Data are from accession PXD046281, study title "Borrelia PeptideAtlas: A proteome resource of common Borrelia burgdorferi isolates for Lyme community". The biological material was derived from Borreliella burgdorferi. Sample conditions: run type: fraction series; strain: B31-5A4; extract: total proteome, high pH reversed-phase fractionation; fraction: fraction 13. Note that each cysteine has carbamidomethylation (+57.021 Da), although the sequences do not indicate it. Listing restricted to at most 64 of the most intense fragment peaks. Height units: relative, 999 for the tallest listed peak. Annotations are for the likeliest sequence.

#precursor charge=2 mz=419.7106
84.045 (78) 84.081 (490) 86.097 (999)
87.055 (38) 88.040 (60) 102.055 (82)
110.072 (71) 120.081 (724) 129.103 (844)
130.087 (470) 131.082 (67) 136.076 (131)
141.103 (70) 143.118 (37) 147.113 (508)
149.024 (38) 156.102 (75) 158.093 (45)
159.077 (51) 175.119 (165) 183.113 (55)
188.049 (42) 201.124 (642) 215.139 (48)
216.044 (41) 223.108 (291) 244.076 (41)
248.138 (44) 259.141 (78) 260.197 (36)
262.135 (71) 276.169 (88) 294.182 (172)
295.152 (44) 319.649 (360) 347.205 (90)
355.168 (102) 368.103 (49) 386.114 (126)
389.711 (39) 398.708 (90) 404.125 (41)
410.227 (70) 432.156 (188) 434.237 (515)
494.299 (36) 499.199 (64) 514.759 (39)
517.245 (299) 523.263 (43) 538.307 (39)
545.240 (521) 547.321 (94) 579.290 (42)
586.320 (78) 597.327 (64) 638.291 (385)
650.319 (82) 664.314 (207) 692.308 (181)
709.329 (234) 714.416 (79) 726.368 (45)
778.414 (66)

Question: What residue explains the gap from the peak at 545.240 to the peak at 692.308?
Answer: The observed gap, 147.068, agrees with the residue mass of phenylalanine (F), 147.068.

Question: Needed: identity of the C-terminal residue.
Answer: Lysine, i.e. K.

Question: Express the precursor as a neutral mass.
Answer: That works out to 837.407 Da: (m/z − 1.00728) × 2.

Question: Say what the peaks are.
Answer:
84.08: imm. K-NH3
120.08: imm. F
129.10: y1-H2O
130.09: y1-NH3
147.11: y1
183.11: b2-H2O
201.12: b2
276.17: y2-H2O
294.18: y2
319.65: y5 2+
517.25: a5
545.24: b5
664.31: a6
692.31: b6

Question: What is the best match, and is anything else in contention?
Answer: TVPCSFK, 95%

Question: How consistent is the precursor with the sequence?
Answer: Theoretical m/z = 419.7100, thus error = +1.4 ppm.